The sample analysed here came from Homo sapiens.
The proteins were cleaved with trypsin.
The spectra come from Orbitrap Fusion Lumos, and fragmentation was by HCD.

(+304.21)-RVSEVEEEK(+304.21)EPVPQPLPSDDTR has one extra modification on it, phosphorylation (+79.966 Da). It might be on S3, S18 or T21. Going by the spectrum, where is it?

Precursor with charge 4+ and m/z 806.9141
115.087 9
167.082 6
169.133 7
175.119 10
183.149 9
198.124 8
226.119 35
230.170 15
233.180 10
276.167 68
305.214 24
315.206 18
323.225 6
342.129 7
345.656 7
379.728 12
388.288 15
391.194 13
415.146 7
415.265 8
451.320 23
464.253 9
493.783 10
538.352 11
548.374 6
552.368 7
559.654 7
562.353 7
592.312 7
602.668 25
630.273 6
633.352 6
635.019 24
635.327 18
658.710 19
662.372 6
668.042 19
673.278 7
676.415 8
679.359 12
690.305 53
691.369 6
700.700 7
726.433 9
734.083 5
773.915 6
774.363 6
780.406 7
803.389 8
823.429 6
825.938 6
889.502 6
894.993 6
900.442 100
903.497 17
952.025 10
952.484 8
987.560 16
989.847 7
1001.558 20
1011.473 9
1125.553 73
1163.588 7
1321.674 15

Modified at S3: (+304.21)-RVS(+79.97)EVEEEK(+304.21)EPVPQPLPSDDTR. The evidence from y6 at 690.305, y8 at 900.442 and y10 at 1125.553 fits S3 and not S18. y2 at 276.167, y8 at 900.442 and y10 at 1125.553 can be explained by S3 but not by T21.

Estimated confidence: 99%
Annotated peaks: y8 900.442 | y10 1125.553 | y2 276.167 | y6 690.305 | int PQ 226.119 | cleaved tag 305.214 | b12-H3PO4²⁺ 1001.558 | b10³⁺ 635.327 | b3-H3PO4²⁺ 315.206 | b10-H3PO4²⁺ 903.497 | y12 1321.674 | y3 391.194 | b4-H3PO4²⁺ 379.728 | y1 175.119 | b11-H3PO4²⁺ 952.025 | b6-H3PO4²⁺ 493.783 | y9-NH3 1011.473 | int PQ-CO 198.124 | b10²⁺ 952.484 | y7 803.389 | int PSDD 415.146 | b9³⁺ 592.312 | y6-NH3 673.278 | int EK(+304.21) 562.353 | y6²⁺ 345.656 | b12³⁺ 700.700